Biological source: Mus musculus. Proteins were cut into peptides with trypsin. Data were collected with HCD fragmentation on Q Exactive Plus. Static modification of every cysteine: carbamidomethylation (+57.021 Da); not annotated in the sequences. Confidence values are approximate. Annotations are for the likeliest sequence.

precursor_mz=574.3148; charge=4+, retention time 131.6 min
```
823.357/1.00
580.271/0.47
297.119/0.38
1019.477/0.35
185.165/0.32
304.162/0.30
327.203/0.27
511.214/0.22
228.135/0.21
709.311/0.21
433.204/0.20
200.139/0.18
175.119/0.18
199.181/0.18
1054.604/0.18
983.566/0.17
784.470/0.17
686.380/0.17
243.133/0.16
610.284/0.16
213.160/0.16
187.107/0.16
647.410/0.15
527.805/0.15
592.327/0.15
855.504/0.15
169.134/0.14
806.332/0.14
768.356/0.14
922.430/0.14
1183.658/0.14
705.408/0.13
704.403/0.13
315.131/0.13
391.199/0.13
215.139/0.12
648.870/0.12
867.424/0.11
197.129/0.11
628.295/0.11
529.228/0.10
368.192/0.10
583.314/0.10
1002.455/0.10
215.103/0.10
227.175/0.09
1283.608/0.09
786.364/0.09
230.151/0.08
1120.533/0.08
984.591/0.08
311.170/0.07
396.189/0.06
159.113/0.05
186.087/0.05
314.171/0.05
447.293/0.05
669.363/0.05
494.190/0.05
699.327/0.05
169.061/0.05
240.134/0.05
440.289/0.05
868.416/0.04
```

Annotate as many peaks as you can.
b3-H2O+ (297.12), b5-H2O+ (511.21), y11+ (1054.60), y10+ (983.57), y7+ (784.47), b6-H2O+ (610.28), y6+ (647.41), y11++ (527.81), y12++ (592.33), y8+ (855.50), b8-H2O+ (768.36), y14++ (705.41), b3+ (315.13), y13++ (648.87), b9-H2O+ (867.42), b6+ (628.30), b5+ (529.23), b8+ (786.36), b4-H2O+ (396.19), internal VDV (314.17), y4+ (447.29), b7+ (699.33), b2-H2O+ (169.06)

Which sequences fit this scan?
EGQVDVASVLLEAGAAHSLATKK
Est. probability: 99%
Probably mixed in: VLNLYTPVNEFEER [z=3] - y1+ (175.12), b2+ (213.16), y2+ (304.16), b3+ (327.20), y3+ (433.20), b4+ (440.29), y4+ (580.27), b6+ (704.40), y6+ (823.36), y7+ (922.43), y8+ (1019.48), y9+ (1120.53)